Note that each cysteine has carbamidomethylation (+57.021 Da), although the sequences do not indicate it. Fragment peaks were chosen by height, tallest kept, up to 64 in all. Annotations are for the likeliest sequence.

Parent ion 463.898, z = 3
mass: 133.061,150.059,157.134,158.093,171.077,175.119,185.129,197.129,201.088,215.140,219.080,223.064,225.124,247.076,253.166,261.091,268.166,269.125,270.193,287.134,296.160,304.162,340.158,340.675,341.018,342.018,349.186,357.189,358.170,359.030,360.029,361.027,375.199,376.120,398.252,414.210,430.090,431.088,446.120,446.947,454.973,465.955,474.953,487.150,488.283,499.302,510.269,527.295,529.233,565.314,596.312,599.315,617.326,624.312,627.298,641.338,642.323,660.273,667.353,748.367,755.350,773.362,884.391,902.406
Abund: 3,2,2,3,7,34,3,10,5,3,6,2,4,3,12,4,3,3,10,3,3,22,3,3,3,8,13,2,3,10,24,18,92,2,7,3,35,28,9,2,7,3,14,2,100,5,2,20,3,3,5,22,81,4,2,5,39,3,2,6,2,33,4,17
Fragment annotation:
ion	m/z
y1	175.119
y2	304.162
y3	375.199
y4	488.283
y5	617.326
y6	748.367
b2	270.193
b3	398.252
b4	527.295
b5	642.323
b6	773.362
b7	902.406
y1-NH3	158.093
y2-NH3	287.134
y3-H2O	357.189
y3-NH3	358.170
y5-H2O	599.315
b2-NH3	253.166
b4-NH3	510.269
b5-H2O	624.312
b6-H2O	755.350
b7-H2O	884.391
a4	499.302
internal LA-CO	157.134
internal LA	185.129
internal AE	201.088
internal N[Deamidated]M-CO	219.080
internal N[Deamidated]M	247.076
internal ME	261.091
internal EN[Deamidated]M	376.120
internal RQE	414.210
Sequences that fit:
1. LRQEN[Deamidated]MELAER	99%
Theoretical neutral mass: 1388.6718 Da
Explained intensity: 69%
Cleavages seen: 9 of 10
From protein: Alpha-taxilin (TXLNA, P40222)
Residues: 298-308
Protein's organism: Homo sapiens
Observed mass: 1388.672 Da

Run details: Taxonomy: Homo sapiens. The proteins were cleaved with trypsin. The peptide ions were fragmented by HCD.